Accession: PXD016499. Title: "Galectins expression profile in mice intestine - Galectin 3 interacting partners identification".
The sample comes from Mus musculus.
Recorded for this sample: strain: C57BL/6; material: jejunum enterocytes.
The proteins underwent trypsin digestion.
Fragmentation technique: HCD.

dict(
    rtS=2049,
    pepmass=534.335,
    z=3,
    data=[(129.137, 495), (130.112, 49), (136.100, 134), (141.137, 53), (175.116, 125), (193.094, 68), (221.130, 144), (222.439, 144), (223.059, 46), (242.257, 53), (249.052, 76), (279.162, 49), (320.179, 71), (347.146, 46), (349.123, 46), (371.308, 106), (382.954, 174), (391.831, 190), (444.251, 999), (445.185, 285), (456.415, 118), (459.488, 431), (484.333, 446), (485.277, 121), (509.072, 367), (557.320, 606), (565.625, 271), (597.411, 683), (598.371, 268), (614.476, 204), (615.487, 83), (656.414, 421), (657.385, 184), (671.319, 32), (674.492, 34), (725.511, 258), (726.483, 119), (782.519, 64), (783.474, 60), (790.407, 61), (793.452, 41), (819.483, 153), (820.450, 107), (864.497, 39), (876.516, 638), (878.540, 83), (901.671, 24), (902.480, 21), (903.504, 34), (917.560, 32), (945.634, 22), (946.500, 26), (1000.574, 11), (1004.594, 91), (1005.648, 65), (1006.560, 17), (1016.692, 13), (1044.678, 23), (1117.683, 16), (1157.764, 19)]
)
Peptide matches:
* RTIIIKGYVLPTAR - 99%
Formula: C74H129N21O18
Theoretical neutral mass: 1599.9824 Da
Explained intensity: 47%
Cleavages seen: 8 of 13
Organism: Mus musculus
Neutral mass: 1599.983 Da
Interpreted peaks: y(1) +R at 175.116, y(4) +PTA at 444.251, y(5) +L at 557.320, y(6) +V at 656.414, y(7) +Y at 819.483, y(8) +G at 876.516, y(9) +K at 1004.594, y(10) +I at 1117.683, b(4) at 484.333, b(5) +I at 597.411, b(6) +K at 725.511, b(7) +G at 782.519, b(9) +YV at 1044.678, b(10) +L at 1157.764